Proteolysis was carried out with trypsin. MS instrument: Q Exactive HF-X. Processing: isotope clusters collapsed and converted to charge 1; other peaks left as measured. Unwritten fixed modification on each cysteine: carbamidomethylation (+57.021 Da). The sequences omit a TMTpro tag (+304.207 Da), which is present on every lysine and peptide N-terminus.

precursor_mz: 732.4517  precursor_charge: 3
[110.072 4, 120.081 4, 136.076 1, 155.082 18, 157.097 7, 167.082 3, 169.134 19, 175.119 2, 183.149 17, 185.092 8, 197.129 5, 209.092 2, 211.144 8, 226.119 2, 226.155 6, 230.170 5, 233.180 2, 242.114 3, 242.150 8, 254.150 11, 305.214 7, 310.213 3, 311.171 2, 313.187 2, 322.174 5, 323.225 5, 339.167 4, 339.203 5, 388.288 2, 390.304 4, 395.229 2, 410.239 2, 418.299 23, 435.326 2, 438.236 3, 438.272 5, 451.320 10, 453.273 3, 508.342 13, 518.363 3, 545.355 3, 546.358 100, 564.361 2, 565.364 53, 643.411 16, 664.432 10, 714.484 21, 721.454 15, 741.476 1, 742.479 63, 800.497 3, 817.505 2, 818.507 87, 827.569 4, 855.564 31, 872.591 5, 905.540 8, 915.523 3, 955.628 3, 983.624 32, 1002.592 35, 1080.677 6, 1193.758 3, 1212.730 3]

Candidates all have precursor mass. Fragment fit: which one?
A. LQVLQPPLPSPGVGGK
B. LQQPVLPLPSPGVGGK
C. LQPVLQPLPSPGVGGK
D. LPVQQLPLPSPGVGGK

Choice C (LQPVLQPLPSPGVGGK). Tally of matched b and y ions: 15 for A, 15 for B, 18 for C and 15 for D.

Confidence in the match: near certain
What each peak is: {"int(PG)": 155.082, "int(GV)": 157.097, "int(PS-H2O)": 167.082, "int(PV-CO)": 169.134, "int(PL-CO)": 183.149, "int(PS)": 185.092, "int(PV)": 197.129, "int(PL)": 211.144, "int(QP)": 226.119, "int(SPG)": 242.114, "int(LQ)": 242.150, "int(PGV)": 254.150, "intact tag": 305.214, "int(PVL)": 310.213, "int(PGVG)": 311.171, "int(PSPG)": 339.167, "int(LQP)": 339.203, "a1": 390.304, "int(PLPS)": 395.229, "b1": 418.299, "int(PSPGV)": 438.236, "int(QPVL)": 438.272, "y1": 451.320, "y7²⁺": 453.273, "y2": 508.342, "a2": 518.363, "b2": 546.358, "y3": 565.364, "b3": 643.411, "y4": 664.432, "a4": 714.484, "y5": 721.454, "b4": 742.479, "y6": 818.507, "a5": 827.569, "b5": 855.564, "y7": 905.540, "a6": 955.628, "b6": 983.624, "y8": 1002.592, "b7": 1080.677, "b8": 1193.758, "y10": 1212.730}